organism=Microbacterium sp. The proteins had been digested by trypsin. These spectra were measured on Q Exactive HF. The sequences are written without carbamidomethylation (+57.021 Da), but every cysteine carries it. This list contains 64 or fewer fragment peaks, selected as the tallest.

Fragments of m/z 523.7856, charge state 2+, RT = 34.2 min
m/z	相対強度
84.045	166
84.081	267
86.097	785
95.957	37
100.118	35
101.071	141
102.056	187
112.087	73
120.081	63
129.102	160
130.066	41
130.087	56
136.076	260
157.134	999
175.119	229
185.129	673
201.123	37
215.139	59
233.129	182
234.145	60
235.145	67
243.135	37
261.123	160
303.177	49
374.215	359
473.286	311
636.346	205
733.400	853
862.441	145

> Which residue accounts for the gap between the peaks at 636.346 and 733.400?
The step is 97.054; proline (P) has residue mass 97.053 and matches it.

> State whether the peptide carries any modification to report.
No, none.

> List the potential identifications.
* ALEPYVAAGR, probability 99%

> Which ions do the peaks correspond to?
{"y1 +R": 175.119, "y3 +AG": 303.177, "y4 +A": 374.215, "y5 +V": 473.286, "y6 +Y": 636.346, "y7 +P": 733.400, "y8 +E": 862.441, "b2 +AL": 185.129, "a2": 157.134, "internal LE-CO": 215.139, "internal PY-CO": 233.129, "internal LE": 243.135, "internal PY": 261.123, "imm(E-H2O)": 84.045, "imm(L/I)": 86.097, "imm(E)": 102.056, "imm(R-NH3)": 112.087, "imm(Y)": 136.076}

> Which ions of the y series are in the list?
y1, y3, y4, y5, y6, y7 and y8.